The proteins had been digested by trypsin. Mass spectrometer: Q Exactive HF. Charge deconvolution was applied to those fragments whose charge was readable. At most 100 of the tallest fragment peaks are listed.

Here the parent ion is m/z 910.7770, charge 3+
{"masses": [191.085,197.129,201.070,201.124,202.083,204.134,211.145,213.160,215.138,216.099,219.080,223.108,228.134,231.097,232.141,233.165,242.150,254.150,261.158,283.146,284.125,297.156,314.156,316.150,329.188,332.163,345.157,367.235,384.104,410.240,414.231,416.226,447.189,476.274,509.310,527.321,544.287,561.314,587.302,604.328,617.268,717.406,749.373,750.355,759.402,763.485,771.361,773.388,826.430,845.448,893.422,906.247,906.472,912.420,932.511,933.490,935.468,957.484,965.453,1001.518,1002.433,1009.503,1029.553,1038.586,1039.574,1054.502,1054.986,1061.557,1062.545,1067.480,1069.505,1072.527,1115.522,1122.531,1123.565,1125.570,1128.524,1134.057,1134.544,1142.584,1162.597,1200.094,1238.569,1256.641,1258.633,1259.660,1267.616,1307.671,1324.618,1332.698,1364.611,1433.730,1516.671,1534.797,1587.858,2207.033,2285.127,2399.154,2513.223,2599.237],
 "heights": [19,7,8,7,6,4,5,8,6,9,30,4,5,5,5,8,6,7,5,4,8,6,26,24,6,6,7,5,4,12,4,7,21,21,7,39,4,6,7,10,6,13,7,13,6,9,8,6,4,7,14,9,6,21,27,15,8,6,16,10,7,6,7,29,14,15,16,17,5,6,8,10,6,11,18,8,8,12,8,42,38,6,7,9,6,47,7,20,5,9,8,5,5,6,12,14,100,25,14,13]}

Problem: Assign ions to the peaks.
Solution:
476.27,y4+
604.33,y5+
717.41,y6+
932.51,y8+
1061.56,y9+
1162.60,y10+
1332.70,y12+
1433.73,y13+
1534.80,y14+
1142.58,y21++
2399.15,y22+
1200.09,y22++
1256.64,y23++
2599.24,y24+
219.08,b2+
332.16,b3+
447.19,b4+
587.30,y5-NH3+
414.23,y7-H2O++
1258.63,y11-NH3+
759.40,y14-NH3++
935.47,y17-H2O++
1134.06,y21-NH3++
201.07,b2-H2O+
314.16,b3-H2O+
1054.99,b20-H2O++
191.09,a2+
284.13,int(DPA)
316.15,int(SLD)

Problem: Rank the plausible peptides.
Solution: MSLDPADLTHDTTGLTESQLQSLEK (confidence 99%)

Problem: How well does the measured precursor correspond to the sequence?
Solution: The deviation from the calculated m/z of 910.7761 is +1.0 ppm.

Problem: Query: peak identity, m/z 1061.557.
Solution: The signal at m/z 1061.557 is annotated y9+: the last 9 residues (ESQLQSLEK), charge 1+.

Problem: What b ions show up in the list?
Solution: b2, b3 and b4.

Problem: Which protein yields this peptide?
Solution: Nenf protein (nenf, Q08CU3), residues 89 to 113.